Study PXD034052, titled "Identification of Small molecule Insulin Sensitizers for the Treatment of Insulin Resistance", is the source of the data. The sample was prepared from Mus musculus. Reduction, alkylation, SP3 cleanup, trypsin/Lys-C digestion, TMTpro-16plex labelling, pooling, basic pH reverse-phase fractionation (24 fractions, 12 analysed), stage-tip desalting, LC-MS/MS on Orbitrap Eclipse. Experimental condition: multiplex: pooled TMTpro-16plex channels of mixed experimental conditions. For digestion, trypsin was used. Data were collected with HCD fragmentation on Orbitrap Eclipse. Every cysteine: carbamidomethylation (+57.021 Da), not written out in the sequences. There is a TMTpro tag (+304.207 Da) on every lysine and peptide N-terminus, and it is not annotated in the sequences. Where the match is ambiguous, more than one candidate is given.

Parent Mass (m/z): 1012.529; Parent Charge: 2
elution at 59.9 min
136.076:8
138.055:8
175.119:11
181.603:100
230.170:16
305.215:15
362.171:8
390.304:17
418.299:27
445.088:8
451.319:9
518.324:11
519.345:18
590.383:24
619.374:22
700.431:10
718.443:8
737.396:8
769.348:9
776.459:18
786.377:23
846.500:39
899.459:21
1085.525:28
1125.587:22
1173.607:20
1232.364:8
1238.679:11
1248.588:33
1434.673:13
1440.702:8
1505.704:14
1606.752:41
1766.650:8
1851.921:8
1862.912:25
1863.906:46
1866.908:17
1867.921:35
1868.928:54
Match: LTAWYGELPYTYSR, 99%
Calculated monoisotopic mass: 2023.0376 Da; Intensity explained: 43%; Taxon: Mus musculus; Neutral mass: 2023.043 Da; Order not shown by the fragments: G6-E7, P9-S13
Peak assignments: 136.076: Imm-Y | 175.119: y1 | 305.215: intact tag | 362.171: PYT internal | 390.304: a1 | 418.299: b1 | 519.345: b2 | 590.383: b3 | 769.348: y6-NH3 | 776.459: b4 | 786.377: y6 | 899.459: y7 | 1085.525: y9 | 1125.587: b7 | 1238.679: b8 | 1248.588: y10 | 1434.673: y11 | 1505.704: y12 | 1606.752: y13